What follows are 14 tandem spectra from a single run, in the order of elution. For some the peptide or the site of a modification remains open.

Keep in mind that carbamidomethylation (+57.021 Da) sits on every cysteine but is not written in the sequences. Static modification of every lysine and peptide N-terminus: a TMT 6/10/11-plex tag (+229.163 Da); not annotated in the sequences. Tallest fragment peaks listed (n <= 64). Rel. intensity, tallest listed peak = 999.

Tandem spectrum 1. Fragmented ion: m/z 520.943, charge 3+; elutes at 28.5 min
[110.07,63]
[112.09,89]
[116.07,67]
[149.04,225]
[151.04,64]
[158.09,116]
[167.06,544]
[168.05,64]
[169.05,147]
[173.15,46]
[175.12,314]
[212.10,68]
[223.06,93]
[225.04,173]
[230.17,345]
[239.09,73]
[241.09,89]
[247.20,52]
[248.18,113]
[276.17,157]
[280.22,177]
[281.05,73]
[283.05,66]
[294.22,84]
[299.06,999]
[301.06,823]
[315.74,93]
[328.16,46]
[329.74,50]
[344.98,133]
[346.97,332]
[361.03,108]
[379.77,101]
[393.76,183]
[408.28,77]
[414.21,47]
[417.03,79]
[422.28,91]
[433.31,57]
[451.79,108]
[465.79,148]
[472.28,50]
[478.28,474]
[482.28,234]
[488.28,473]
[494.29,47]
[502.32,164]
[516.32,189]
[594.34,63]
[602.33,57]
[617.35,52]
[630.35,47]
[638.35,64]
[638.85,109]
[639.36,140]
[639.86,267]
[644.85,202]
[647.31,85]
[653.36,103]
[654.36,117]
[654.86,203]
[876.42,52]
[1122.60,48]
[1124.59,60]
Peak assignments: 488.28 = parent-H3PO4+++, 230.17 = cleaved tag, 175.12 = y1, 516.32 = b6++, 393.76 = b3++, 276.17 = y2, 465.79 = b5++, 158.09 = y1-NH3, 422.28 = b4++, 112.09 = immonium R-NH3, 294.22 = b1++, 594.34 = b8-H3PO4++, 876.42 = y9-H3PO4, 329.74 = b2++
Best hit: KAQGSTSS[Phospho]TR (confidence 0.75) / KAQGSTS[Phospho]STR (confidence 0.20)
Protein: Tyrosine-protein phosphatase non-receptor type substrate 1 (SIRPA, P78324)

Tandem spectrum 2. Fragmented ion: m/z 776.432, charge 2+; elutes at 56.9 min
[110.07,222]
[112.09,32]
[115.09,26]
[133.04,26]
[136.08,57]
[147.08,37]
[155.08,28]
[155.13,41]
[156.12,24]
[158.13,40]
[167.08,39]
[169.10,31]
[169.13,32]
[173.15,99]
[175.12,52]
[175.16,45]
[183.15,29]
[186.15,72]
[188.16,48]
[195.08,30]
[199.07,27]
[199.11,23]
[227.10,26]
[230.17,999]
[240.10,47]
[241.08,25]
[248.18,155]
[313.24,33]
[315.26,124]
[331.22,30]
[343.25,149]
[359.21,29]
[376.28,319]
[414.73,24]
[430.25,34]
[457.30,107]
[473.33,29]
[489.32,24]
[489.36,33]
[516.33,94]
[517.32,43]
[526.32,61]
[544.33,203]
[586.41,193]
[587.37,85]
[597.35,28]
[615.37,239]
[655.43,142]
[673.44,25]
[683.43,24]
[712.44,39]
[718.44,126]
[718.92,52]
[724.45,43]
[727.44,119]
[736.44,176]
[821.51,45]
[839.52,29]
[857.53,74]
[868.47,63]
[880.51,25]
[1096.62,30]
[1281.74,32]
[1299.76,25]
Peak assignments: 230.17 = cleaved tag, 376.28 = y1, 615.37 = b4, 544.33 = b3, 586.41 = y3, 343.25 = b1, 655.43 = y4-H3PO4, 315.26 = a1, 727.44 = parent-H3PO4++, 457.30 = b2, 516.33 = a3, 587.37 = a4, 868.47 = b7-H3PO4, 526.32 = b3-H2O, 489.36 = y2, 839.52 = y6-H3PO4, 597.35 = b4-H2O
Best hit: INSAPSS[Phospho]PIK (confidence 0.65) / INSAPS[Phospho]SPIK (confidence 0.35)
Protein: Transcription factor E2F8 (E2F8, A0AVK6)

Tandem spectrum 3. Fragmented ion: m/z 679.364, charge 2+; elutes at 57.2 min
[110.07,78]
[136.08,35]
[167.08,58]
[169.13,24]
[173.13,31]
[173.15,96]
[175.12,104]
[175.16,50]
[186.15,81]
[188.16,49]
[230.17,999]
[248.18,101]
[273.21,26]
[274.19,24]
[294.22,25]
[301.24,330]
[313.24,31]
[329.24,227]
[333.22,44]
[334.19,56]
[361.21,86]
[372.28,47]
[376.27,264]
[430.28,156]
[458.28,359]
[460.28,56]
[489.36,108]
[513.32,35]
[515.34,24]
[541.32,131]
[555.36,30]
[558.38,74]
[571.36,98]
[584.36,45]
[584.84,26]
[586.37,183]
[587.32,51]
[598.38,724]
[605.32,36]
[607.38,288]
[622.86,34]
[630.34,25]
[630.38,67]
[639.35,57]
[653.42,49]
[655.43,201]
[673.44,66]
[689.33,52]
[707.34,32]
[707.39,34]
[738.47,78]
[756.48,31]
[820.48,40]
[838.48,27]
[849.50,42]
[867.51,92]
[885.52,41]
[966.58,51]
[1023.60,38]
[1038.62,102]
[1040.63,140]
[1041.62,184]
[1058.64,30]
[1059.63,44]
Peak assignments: 230.17 = cleaved tag, 458.28 = b2, 301.24 = a1, 376.27 = y1, 329.24 = b1, 655.43 = y4-H3PO4, 430.28 = a2, 541.32 = b3-CH4SO, 489.36 = y2, 558.38 = y3-H3PO4, 605.32 = b3
Best hit: VEM[Oxidation]PS[Phospho]LK (confidence 0.99)
Modifications: oxidation on M3 and phosphorylation on S5
Protein: Protein AHNAK2 (AHNAK2, Q8IVF2)

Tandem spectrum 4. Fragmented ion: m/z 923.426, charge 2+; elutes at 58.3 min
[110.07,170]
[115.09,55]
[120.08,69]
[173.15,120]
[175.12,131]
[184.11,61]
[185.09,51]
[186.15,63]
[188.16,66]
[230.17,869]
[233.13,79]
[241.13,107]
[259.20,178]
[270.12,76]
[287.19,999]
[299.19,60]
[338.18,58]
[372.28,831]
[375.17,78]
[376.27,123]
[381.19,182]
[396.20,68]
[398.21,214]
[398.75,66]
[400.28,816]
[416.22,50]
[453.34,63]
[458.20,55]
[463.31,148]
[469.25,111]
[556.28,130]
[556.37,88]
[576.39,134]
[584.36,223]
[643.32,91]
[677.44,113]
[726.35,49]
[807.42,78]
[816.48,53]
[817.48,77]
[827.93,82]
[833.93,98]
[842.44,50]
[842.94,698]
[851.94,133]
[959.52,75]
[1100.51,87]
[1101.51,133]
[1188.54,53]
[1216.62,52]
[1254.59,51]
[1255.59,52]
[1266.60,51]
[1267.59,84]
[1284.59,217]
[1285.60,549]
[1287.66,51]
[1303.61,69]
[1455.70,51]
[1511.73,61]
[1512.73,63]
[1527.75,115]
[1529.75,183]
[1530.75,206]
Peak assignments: 287.19 = b1, 230.17 = cleaved tag, 372.28 = a2, 400.28 = b2, 584.36 = b4, 398.21 = y4-H3PO4, 259.20 = a1, 175.12 = y1, 556.28 = y6-H3PO4, 469.25 = y5-H3PO4, 643.32 = y7-H3PO4, 556.37 = a4, 375.17 = int. PYN
Best hit: GLPSPYNM[Oxidation]SSAPGS[Phospho]R (confidence 0.75) / GLPSPYNM[Oxidation]SS[Phospho]APGSR (confidence 0.20)
Protein: Desmoplakin (DSP, P15924)

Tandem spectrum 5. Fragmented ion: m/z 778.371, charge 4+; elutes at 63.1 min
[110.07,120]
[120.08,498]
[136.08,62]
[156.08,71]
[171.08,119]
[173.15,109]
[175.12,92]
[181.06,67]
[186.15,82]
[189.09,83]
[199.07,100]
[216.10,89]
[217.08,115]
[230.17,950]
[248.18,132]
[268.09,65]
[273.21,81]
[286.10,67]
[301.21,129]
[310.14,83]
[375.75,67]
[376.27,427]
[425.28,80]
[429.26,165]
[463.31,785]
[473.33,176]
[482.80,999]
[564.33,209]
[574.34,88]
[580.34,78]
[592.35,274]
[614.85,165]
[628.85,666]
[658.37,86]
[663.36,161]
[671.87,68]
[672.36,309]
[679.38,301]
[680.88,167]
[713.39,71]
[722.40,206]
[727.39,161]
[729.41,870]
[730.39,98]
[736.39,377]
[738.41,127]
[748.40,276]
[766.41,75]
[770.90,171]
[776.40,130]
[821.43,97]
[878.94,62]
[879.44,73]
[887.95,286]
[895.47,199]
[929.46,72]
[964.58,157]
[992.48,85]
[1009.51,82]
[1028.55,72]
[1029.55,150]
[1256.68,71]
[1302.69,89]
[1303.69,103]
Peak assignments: 482.80 = b4++, 230.17 = cleaved tag, 463.31 = y2, 628.85 = b6++, 120.08 = immonium F, 376.27 = y1, 679.38 = y4, 748.40 = y5-H2O, 592.35 = y3, 564.33 = b5++, 895.47 = y6-H2O, 770.90 = b9-H3PO4++, 727.39 = b8-H3PO4++, 663.36 = b7-H3PO4++, 964.58 = b4, 171.08 = int. ST-H2O, 217.08 = int. TD, 199.07 = int. TD-H2O, 821.43 = b10-H3PO4++, 216.10 = int. QS, 574.34 = y3-H2O, 189.09 = int. ST, 1009.51 = y7-H2O, 425.28 = b3++, 766.41 = y5, 879.44 = b11-H3PO4++ isotope, 929.46 = b12-H3PO4++, 1256.68 = b6, 375.75 = b2++, 136.08 = immonium Y, 878.94 = b11-H3PO4++
Best hit: YKVDYES[Phospho]QSTDTQNFSSESK (confidence 0.40) / YKVDYESQS[Phospho]TDTQNFSSESK (confidence 0.40)

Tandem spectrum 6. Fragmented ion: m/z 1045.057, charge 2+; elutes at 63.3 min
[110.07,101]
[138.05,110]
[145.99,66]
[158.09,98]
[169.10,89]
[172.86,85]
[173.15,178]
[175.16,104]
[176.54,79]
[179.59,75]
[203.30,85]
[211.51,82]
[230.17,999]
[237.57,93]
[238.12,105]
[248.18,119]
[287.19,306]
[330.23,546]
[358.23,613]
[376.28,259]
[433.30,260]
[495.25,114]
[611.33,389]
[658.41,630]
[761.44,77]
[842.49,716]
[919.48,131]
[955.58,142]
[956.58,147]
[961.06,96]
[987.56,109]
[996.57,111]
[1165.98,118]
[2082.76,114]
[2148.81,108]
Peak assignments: 230.17 = cleaved tag, 842.49 = y6, 658.41 = y4, 358.23 = b2, 330.23 = a2, 611.33 = b5-H3PO4, 287.19 = b1, 433.30 = y2, 376.28 = y1, 956.58 = y7 isotope, 955.58 = y7, 169.10 = int. AP
Best hit: GAPSS[Phospho]PATGVLPSPQGK (confidence 0.75) / GAPS[Phospho]SPATGVLPSPQGK (confidence 0.20)
Protein: Nucleoporin NUP188 (NUP188, Q5SRE5)

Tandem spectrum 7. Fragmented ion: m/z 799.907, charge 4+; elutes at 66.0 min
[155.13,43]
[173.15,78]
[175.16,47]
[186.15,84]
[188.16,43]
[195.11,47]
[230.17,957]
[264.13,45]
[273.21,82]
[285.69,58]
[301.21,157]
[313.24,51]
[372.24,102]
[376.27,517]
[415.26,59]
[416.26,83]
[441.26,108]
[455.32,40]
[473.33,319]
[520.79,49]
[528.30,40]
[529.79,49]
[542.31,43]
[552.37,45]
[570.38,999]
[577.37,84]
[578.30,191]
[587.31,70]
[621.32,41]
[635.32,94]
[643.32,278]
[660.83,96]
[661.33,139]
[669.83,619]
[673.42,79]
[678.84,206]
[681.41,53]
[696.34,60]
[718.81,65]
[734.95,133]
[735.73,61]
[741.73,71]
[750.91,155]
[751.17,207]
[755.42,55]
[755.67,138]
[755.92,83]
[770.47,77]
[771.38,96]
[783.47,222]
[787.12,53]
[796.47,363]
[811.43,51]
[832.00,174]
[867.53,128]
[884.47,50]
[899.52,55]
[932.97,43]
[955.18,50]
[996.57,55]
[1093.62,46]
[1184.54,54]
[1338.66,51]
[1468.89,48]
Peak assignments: 570.38 = y3, 230.17 = cleaved tag, 376.27 = y1, 796.47 = y5, 473.33 = y2, 643.32 = b5-H3PO4, 783.47 = y10++, 578.30 = b9-H3PO4++, 832.00 = y11++, 301.21 = b1, 734.95 = y9++, 867.53 = int. PPPAFK, 441.26 = b3-H3PO4, 372.24 = b2, 771.38 = b6-H3PO4, 635.32 = b10-H3PO4++, 577.37 = y6++, 273.21 = a1, 673.42 = int. PAFK, 770.47 = int. PPAFK, 718.81 = b11-H3PO4++, 285.69 = y3++, 899.52 = int. PAFKPE, 681.41 = y4-H2O, 884.47 = b7-H3PO4, 520.79 = b8-H3PO4++, 1468.89 = y9, 195.11 = int. PP, 552.37 = y3-H2O, 455.32 = y2-H2O, 528.30 = b4-H3PO4
Best hit: AAS[Phospho]SDQLRDNS[Phospho]PPPAFKPEPPK (confidence 0.70) / AASS[Phospho]DQLRDNS[Phospho]PPPAFKPEPPK (confidence 0.25)
Protein: Tight junction protein 2 (TJP2, Q9UDY2)

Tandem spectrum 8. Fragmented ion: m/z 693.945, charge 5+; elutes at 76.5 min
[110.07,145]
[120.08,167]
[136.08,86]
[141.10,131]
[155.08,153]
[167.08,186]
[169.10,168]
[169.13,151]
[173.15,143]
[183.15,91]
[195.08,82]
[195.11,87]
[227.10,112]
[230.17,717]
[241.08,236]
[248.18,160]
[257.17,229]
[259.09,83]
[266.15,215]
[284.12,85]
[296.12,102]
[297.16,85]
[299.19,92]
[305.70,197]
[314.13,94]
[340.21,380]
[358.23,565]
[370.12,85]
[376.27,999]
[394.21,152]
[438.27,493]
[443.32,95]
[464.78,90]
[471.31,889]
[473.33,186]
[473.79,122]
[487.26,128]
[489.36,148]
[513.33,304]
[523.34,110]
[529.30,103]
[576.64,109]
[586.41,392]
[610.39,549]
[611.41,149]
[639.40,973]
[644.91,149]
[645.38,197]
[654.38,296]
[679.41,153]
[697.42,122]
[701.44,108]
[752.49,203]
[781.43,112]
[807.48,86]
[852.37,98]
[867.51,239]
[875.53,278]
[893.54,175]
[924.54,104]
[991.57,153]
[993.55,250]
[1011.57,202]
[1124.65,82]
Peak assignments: 376.27 = y1, 639.40 = b4, 471.31 = b2, 230.17 = cleaved tag, 358.23 = b1, 610.39 = y3, 438.27 = y6-H3PO4++, 340.21 = y4-H3PO4++, 513.33 = y2, 875.53 = y6-H3PO4, 993.55 = b8-H2O, 867.51 = b6, 241.08 = int. EE-H2O, 257.17 = y2++, 266.15 = int. PPA, 752.49 = b5, 1011.57 = b8, 305.70 = y3++, 169.10 = int. PA, 155.08 = int. GP, 679.41 = y4-H3PO4, 394.21 = int. PPAQ, 611.41 = a4, 110.07 = immonium H, 141.10 = int. PA-CO, 487.26 = y6++, 473.79 = y7-H3PO4++, 227.10 = int. PE, 924.54 = b7, 296.12 = int. PES-H2O, 443.32 = a2, 314.13 = int. PES, 195.11 = int. PP, 284.12 = int. GPE, 297.16 = int. PAQ, 259.09 = int. EE, 1124.65 = b9
Best hit: QLPALDGSLM[Oxidation]GPESPPAQEEEAPVS[Phospho]PHK (confidence 0.99)
Modifications: oxidation on M10 and phosphorylation on S25
Protein: Protein KRI1 homolog (KRI1, Q8N9T8)

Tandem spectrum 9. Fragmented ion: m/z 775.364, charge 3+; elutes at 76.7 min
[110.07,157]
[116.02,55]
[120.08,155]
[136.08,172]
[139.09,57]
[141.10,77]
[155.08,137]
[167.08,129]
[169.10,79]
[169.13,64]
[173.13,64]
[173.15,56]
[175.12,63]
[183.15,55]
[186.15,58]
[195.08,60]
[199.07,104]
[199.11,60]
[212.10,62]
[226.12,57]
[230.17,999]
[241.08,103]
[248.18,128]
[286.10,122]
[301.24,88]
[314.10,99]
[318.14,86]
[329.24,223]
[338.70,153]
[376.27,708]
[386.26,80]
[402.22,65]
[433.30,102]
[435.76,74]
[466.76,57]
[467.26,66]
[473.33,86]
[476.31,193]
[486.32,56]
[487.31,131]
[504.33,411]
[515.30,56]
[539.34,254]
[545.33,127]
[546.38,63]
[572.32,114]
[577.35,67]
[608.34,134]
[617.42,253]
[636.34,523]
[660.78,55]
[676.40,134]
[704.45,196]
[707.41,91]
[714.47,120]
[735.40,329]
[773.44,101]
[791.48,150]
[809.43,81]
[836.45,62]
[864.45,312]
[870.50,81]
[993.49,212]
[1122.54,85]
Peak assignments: 230.17 = cleaved tag, 376.27 = y1, 636.34 = b3, 504.33 = y2, 735.40 = b4, 864.45 = b5, 617.42 = y3, 329.24 = b1, 993.49 = b6, 704.45 = y4, 476.31 = b2, 120.08 = immonium F, 791.48 = y5, 608.34 = a3, 487.31 = y2-NH3, 707.41 = a4, 301.24 = a1, 1122.54 = b7, 836.45 = a5, 486.32 = y2-H2O
Best hit: VFCVEEEDS[Phospho]ESSLQK (confidence 0.95)
Modifications: phosphorylation on S9
Protein: Ribosomal RNA processing protein 1 homolog B (RRP1B, Q14684)

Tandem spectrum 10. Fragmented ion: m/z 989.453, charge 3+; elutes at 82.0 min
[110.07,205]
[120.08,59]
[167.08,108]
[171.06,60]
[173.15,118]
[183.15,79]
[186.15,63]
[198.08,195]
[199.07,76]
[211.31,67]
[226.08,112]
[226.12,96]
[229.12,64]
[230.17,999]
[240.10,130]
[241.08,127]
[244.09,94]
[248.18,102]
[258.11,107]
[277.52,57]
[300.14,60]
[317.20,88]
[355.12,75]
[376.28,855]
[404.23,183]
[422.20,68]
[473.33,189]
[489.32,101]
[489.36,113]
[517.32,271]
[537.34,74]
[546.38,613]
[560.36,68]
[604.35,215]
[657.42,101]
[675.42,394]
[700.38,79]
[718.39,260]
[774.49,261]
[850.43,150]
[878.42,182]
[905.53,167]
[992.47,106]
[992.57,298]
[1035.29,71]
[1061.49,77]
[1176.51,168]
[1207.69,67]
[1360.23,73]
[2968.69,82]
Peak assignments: 230.17 = cleaved tag, 376.28 = y1, 546.38 = y3, 675.42 = y4, 992.57 = y7, 517.32 = b3, 774.49 = y5, 718.39 = b5, 604.35 = b4, 404.23 = b2, 878.42 = b6, 1176.51 = b9-H3PO4, 905.53 = y6, 850.43 = a6, 240.10 = int. EQ-H2O, 489.36 = y2, 226.08 = int. EN-H2O, 258.11 = int. EQ, 992.47 = b7, 489.32 = a3, 657.42 = y4-H2O, 244.09 = int. EN, 317.20 = b1, 700.38 = b5-H2O, 1061.49 = b8-H3PO4, 229.12 = int. VE
Best hit: SSLSNCNS[Phospho]DSEQENISMVEGLK (confidence 0.85) / SSLSNCNSDS[Phospho]EQENISMVEGLK (confidence 0.15)
Modifications: phosphorylation on S8
Protein: SHC SH2 domain-binding protein 1 (SHCBP1, Q8NEM2)

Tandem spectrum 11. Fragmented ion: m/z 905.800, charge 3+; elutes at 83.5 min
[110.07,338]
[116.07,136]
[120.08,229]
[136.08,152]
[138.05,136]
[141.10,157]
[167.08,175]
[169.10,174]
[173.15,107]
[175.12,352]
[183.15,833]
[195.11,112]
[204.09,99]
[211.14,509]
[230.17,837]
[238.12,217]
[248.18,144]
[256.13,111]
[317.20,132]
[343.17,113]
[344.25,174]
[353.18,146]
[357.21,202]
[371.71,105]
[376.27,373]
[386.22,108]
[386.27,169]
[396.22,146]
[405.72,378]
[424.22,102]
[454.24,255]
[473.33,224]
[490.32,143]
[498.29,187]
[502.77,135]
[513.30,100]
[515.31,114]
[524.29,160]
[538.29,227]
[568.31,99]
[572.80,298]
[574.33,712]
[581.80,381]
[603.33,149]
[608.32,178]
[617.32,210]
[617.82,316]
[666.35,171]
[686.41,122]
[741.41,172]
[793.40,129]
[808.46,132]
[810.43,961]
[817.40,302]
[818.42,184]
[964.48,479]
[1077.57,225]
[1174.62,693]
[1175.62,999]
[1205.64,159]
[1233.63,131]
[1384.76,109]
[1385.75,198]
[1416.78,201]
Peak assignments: 1175.62 = y11 isotope, 810.43 = b5-H3PO4, 230.17 = cleaved tag, 183.15 = int. PI-CO, 574.33 = y5, 1174.62 = y11, 211.14 = int. PI, 964.48 = y9, 581.80 = b9-H3PO4++, 405.72 = b5-H3PO4++, 175.12 = y1, 617.82 = b10-H3PO4++ isotope, 454.24 = b6-H3PO4++, 120.08 = immonium F, 538.29 = b8-H3PO4++, 1077.57 = y10, 238.12 = int. PAS-H2O, 617.32 = b10-H3PO4++, 498.29 = b2-NH3, 169.10 = int. PA, 741.41 = b4, 386.27 = b1, 141.10 = int. PA-CO, 353.18 = int. PPAS, 502.77 = b7-H3PO4++, 1233.63 = b10-H3PO4, 515.31 = b2, 343.17 = y3-NH3, 195.11 = int. PP, 256.13 = int. PAS, 1384.76 = y13, 424.22 = int. PPASA
Best hit: REPES[Phospho]PPASAPIPLFGADTIGQR (confidence 0.90)
Modifications: phosphorylation on S5
Protein: Tetratricopeptide repeat protein 28 (TTC28, Q96AY4)

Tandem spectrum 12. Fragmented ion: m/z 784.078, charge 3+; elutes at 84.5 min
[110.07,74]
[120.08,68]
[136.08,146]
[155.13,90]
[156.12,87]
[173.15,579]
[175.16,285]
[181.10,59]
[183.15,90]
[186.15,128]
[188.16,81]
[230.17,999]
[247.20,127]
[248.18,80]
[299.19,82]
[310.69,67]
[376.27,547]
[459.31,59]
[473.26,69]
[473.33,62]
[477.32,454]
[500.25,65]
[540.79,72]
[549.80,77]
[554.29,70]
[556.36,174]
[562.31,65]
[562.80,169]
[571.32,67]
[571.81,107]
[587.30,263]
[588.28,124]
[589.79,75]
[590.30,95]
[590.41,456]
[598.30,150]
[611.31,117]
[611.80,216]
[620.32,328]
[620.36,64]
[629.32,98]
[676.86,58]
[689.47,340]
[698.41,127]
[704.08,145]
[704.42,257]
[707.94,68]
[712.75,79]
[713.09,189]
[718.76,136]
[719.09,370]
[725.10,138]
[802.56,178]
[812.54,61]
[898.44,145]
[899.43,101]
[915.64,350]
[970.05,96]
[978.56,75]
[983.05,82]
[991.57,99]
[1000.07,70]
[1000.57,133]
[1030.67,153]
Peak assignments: 230.17 = cleaved tag, 376.27 = y1, 590.41 = y3, 477.32 = y2, 915.64 = y6, 689.47 = y4, 802.56 = y5, 1030.67 = y7, 707.94 = y10++, 500.25 = int. DRLD, 459.31 = y2-H2O
Best hit: S[Phospho]TS[Phospho]RDRLDDIIVLTK (confidence 0.50) / S[Phospho]T[Phospho]SRDRLDDIIVLTK (confidence 0.40) / ST[Phospho]S[Phospho]RDRLDDIIVLTK (confidence 0.05)
Protein: LysM and putative peptidoglycan-binding domain-containing protein 3 (LYSMD3, Q7Z3D4)

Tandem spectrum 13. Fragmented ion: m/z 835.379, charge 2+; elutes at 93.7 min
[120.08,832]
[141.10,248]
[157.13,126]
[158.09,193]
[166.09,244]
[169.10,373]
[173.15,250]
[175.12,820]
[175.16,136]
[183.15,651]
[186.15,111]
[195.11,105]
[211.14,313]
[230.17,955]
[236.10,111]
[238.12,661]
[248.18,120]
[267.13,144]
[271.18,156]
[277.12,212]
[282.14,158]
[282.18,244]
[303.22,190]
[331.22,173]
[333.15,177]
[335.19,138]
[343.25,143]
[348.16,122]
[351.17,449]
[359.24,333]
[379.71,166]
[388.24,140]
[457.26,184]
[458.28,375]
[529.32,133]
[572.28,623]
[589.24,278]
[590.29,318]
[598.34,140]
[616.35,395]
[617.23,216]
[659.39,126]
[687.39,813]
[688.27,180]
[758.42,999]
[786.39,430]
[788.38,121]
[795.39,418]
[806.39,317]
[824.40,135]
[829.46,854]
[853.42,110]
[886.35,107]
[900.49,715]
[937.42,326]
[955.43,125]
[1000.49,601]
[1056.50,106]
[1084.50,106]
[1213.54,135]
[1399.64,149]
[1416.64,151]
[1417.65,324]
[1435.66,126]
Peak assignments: 230.17 = cleaved tag, 120.08 = immonium F, 175.12 = y1, 572.28 = b4-H3PO4, 1000.49 = y8, 786.39 = parent-H3PO4++, 359.24 = y3, 937.42 = b7-H3PO4, 806.39 = b6-H3PO4, 158.09 = y1-NH3, 303.22 = a1, 457.26 = b3-H3PO4, 331.22 = b1, 271.18 = y2-NH3, 388.24 = b2, 1213.54 = b9-H3PO4, 348.16 = int. FEA, 853.42 = y7, 886.35 = b6-H2O, 1084.50 = b8-H3PO4
Best hit: TGS[Phospho]DFSMFEALR (confidence 0.99)
Modifications: phosphorylation on S3
Protein: Pericentriolar material 1 protein (PCM1, Q15154)

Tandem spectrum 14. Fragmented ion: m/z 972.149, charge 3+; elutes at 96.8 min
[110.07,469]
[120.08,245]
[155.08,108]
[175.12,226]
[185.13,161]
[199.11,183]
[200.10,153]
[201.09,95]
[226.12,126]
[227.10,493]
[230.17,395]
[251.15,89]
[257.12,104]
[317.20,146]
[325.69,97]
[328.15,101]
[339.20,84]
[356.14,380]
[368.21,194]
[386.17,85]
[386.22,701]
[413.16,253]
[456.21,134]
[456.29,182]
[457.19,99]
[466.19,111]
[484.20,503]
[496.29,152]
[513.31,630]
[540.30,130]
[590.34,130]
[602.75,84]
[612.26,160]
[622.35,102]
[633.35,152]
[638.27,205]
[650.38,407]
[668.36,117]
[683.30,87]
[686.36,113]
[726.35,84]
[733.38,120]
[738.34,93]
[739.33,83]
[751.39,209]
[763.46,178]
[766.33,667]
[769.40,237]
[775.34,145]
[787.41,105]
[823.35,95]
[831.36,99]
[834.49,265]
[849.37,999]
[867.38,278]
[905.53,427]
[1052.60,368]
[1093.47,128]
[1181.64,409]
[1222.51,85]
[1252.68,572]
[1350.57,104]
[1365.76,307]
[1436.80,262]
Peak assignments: 849.37 = b6-H2O, 386.22 = b2-H3PO4, 766.33 = b5, 513.31 = y5, 1252.68 = y12, 484.20 = b2, 227.10 = int. PE, 110.07 = immonium H, 905.53 = y9, 1181.64 = y11, 650.38 = y6, 230.17 = cleaved tag, 356.14 = int. PEE, 1052.60 = y10, 1365.76 = y13, 867.38 = b6, 834.49 = y8, 1436.80 = y14, 413.16 = int. PEEG, 120.08 = immonium F, 769.40 = b6-H3PO4, 175.12 = y1, 638.27 = b4, 199.11 = int. TP, 456.29 = y4, 763.46 = y7, 185.13 = int. AL, 612.26 = int. PEEGAQ, 200.10 = int. AQ, 633.35 = y6-NH3, 496.29 = y5-NH3, 317.20 = b1, 456.21 = a2, 540.30 = b4-H3PO4, 1093.47 = b8, 226.12 = int. GPA, 668.36 = b5-H3PO4, 466.19 = b2-H2O, 155.08 = int. PG, 1350.57 = b11, 257.12 = int. GAQ, 328.15 = int. TPE, 457.19 = int. TPEE, 325.69 = y6++, 201.09 = int. AE, 738.34 = a5, 251.15 = int. LH, 386.17 = int. EGAQ, 1222.51 = b9, 339.20 = int. GPAL
Best hit: SS[Phospho]PGQTPEEGAQALAEFAALHGPALR (confidence 0.99)
Modifications: phosphorylation on S2
Protein: Tubulin--tyrosine ligase-like protein 12 (TTLL12, Q14166)

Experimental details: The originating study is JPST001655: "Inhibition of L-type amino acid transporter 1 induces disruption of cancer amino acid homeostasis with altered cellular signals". The sample under study is from Homo sapiens. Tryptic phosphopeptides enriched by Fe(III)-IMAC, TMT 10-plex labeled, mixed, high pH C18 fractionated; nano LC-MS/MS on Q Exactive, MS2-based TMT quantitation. Sample details: material: biliary tract cancer cells; strain: KKU-100; time: 15 min; extract: Fe(III)-IMAC phosphopeptide enrichment. Peptides were generated by digestion with trypsin. Measurements were performed with Q Exactive as the instrument.